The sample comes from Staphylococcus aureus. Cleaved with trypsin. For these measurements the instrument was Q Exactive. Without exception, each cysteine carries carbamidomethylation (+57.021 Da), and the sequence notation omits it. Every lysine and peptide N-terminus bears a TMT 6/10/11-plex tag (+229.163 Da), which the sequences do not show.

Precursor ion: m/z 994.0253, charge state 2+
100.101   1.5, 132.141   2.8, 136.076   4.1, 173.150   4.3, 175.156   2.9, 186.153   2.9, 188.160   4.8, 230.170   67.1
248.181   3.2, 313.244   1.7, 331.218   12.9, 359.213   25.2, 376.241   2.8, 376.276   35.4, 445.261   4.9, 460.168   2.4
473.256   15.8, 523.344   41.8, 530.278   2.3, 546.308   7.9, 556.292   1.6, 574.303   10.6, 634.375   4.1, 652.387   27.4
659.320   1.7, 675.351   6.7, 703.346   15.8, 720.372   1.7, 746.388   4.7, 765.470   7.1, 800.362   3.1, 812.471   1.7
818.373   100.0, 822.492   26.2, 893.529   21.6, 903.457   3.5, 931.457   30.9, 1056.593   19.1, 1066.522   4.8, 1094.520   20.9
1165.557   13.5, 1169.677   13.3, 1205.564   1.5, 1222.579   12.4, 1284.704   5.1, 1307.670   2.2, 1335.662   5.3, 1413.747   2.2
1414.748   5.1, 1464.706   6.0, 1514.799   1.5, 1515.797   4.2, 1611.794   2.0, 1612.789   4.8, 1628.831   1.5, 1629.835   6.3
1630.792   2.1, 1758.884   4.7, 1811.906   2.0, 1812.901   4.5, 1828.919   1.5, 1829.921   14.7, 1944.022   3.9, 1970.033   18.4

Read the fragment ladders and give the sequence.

With a charge of 2+, the precursor at m/z 994.0253 amounts to 1986.036 Da as a neutral molecule.

Starting from water plus a proton (19.018), the y series reads from the C-terminus:
y1 376.276: +357.258 = K(+229.16)
y2 523.344: +147.068 = F
y3 652.387: +129.043 = E
y4 765.470: +113.083 = L/I
y5 822.492: +57.022 = G
y6 893.529: +71.037 = A
y7 1056.593: +163.064 = Y
y8 1169.677: +113.084 = L/I
y9 1284.704: +115.027 = D
y10 1413.747: +129.043 = E
y11 1514.799: +101.052 = T
y12 1628.831: +114.032 = N
Gap from the last y ion to MH+: 358.21 = E with the terminal +229.16

b ions read from the N-terminal end; the starting point is a proton (1.007):
b1 359.213: +358.206 = E with the terminal +229.16
b2 473.256: +114.043 = N
b3 574.303: +101.047 = T
b4 703.346: +129.043 = E
b5 818.373: +115.027 = D
b6 931.457: +113.084 = L/I
b7 1094.520: +163.063 = Y
b8 1165.557: +71.037 = A
b9 1222.579: +57.022 = G
b10 1335.662: +113.083 = L/I
b11 1464.706: +129.044 = E
Last b ion to whole peptide (MH+, less water): 504.33 = possibly F + K(+229.16) (order not shown)

The peptide that matches is ENTEDIYAGIEFK, with a calculated mass of 1986.035 Da. The masses do not tell L from I, so that choice is not read from the ladders.

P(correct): 99%
Peak labels: 376.276 y1 | 523.344 y2 | 652.387 y3 | 765.470 y4 | 822.492 y5 | 893.529 y6 | 1056.593 y7 | 1169.677 y8 | 1284.704 y9 | 1413.747 y10 | 1514.799 y11 | 1628.831 y12 | 359.213 b1 | 473.256 b2 | 574.303 b3 | 703.346 b4 | 818.373 b5 | 931.457 b6 | 1094.520 b7 | 1165.557 b8 | 1222.579 b9 | 1335.662 b10 | 1464.706 b11 | 634.375 y3-H2O | 556.292 b3-H2O | 800.362 b5-H2O | 331.218 a1 | 445.261 a2 | 546.308 a3 | 675.351 a4 | 903.457 a6 | 1066.522 a7 | 1307.670 a10 | 460.168 internal NTED | 136.076 Y immonium | 230.170 tag ion